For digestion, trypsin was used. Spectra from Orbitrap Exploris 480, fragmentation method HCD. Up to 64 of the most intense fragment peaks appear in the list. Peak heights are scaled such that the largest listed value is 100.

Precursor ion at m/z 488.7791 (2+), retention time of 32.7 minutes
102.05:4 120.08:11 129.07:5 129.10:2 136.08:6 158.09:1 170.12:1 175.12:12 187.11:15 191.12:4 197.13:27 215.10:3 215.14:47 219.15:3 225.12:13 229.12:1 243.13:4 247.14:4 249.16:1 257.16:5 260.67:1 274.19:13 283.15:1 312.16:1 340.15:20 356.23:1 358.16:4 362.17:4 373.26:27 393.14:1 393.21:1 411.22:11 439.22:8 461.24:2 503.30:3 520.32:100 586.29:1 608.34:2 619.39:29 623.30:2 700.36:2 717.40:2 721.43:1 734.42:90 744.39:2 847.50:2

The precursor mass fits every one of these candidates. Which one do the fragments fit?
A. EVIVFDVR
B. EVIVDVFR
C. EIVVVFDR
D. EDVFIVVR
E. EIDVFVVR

Option E: EIDVFVVR.

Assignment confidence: almost certain
Annotation: 102.05 is a(1) | 120.08 is immonium F | 158.09 is y(1)-17 | 175.12 is y(1) | 187.11 is DV-28 internal | 215.10 is DV internal | 215.14 is a(2) | 219.15 is VF-28 internal | 225.12 is b(2)-18 | 229.12 is ID internal | 243.13 is b(2) | 247.14 is VF internal | 257.16 is y(2)-17 | 260.67 is y(4)^2+ | 274.19 is y(2) | 340.15 is b(3)-18 | 356.23 is y(3)-17 | 358.16 is b(3) | 362.17 is DVF internal | 373.26 is y(3) | 439.22 is b(4)-18 | 461.24 is DVFV internal | 503.30 is y(4)-17 | 520.32 is y(4) | 586.29 is b(5)-18 | 619.39 is y(5) | 734.42 is y(6) | 847.50 is y(7)